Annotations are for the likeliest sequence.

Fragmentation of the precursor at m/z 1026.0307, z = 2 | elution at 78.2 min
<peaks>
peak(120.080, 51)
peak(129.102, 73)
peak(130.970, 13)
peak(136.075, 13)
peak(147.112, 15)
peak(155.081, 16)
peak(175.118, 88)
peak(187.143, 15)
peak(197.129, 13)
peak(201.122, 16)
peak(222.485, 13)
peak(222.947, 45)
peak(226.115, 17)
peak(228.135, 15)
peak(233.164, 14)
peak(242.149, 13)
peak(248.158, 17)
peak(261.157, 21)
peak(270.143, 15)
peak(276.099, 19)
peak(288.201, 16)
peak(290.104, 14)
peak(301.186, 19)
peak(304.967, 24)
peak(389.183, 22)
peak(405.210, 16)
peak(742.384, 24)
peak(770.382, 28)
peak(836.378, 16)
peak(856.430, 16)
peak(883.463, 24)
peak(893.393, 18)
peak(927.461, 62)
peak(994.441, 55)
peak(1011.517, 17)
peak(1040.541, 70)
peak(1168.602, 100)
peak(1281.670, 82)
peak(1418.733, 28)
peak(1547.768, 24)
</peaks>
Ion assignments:
- 120.080: imm. F
- 136.075: imm. Y
- 175.118: y1
- 233.164: a2
- 242.149: int(LQ)
- 261.157: b2
- 405.210: b4
- 742.384: y6
- 770.382: b7
- 856.430: y7
- 883.463: b8
- 927.461: y8
- 1011.517: b9
- 1040.541: y9
- 1168.602: y10
- 1281.670: y11
- 1418.733: y12
- 1547.768: y13
Ranking: {"LFGSVEHLQLANSYGLFR": "99%"}
Mods: none
Error: -8.2 ppm
Bonds covered: 11 of 17
Protein's organism: Mus musculus

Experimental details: Sampled organism(s): Mus musculus. Recorded for this sample: material: male germ cells; fraction: fraction 5. Proteins were proteolysed with trypsin. Fragmentation was carried out by HCD, with Q Exactive HF as the instrument.